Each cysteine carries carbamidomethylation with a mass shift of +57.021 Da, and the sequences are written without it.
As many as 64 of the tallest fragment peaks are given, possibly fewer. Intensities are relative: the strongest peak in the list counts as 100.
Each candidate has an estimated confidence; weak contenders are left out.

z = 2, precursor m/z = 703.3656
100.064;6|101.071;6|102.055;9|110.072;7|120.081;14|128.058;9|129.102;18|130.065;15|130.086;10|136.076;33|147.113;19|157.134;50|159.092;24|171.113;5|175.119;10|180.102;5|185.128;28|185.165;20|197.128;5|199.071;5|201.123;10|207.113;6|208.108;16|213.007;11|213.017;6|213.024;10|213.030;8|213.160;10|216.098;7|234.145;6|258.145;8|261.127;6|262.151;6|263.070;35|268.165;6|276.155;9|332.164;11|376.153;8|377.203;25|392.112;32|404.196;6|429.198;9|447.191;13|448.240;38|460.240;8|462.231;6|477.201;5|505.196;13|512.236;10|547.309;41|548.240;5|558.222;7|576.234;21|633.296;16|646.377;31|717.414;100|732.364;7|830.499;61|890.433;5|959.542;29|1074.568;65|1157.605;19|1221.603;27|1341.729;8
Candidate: ALM[+15.9949]DEIAVVATEK 99%
Matched intensity: 71%
Backbone bonds with an ion: 11 of 12
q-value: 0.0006
Neutral mass: 1404.717 Da
Order not shown by the fragments: A1-L2
Annotated peaks: 147.11 = y(1); 276.16 = y(2); 377.20 = y(3); 448.24 = y(4); 547.31 = y(5); 646.38 = y(6); 717.41 = y(7); 830.50 = y(8); 959.54 = y(9); 1074.57 = y(10); 1221.60 = y(11); 185.13 = b(2); 332.16 = b(3); 447.19 = b(4); 576.23 = b(5); 129.10 = y(1)-H2O; 130.09 = y(1)-NH3; 258.15 = y(2)-H2O; 1157.61 = y(11)-CH4SO; 268.17 = b(3)-CH4SO; 512.24 = b(5)-CH4SO; 558.22 = b(5)-H2O; 157.13 = a(2); 548.24 = a(5); 171.11 = int(AV); 261.13 = int(LM[+15.9949]); 263.07 = int(M[+15.9949]D); 376.15 = int(LM[+15.9949]D); 392.11 = int(M[+15.9949]DE); 429.20 = int(DEIA); 505.20 = int(LM[+15.9949]DE); 102.06 = imm. E

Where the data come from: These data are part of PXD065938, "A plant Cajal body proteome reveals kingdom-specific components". Species of origin: Nicotiana benthamiana. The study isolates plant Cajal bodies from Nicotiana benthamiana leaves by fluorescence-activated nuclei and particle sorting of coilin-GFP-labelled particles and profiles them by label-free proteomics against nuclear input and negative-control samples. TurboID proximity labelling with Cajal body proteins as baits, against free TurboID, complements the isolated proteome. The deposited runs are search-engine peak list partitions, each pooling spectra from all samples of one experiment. Sample conditions: material: leaf; extract: streptavidin-enriched biotinylated proteins; treatment: biotin labelling; method: Q Exactive HF, top7; pooled peak list. The enzyme used for digestion was trypsin. The software merged each recognised isotope cluster into one peak at charge 1.